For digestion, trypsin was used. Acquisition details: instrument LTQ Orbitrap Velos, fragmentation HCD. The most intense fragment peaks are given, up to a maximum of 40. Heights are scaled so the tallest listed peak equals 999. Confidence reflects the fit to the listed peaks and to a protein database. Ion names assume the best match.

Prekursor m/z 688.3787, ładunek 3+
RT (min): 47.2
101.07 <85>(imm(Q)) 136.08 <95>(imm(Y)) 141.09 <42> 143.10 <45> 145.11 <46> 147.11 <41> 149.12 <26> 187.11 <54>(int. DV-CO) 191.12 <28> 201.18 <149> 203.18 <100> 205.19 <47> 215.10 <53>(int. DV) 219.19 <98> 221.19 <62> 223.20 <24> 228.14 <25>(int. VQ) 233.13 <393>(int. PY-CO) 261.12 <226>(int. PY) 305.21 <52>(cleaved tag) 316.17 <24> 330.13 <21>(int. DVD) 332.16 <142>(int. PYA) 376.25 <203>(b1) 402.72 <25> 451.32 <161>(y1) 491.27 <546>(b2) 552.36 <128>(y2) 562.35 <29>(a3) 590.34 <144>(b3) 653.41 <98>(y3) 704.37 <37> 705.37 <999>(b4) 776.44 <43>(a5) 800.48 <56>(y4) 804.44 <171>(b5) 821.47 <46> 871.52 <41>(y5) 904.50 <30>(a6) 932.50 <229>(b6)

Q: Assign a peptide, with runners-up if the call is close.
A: (itraq8)-ADVDVQPYAFTTK(itraq8)
How sure: 0.99
Alternative assignments: none found

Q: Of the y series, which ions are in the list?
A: y1, y2, y3, y4 and y5.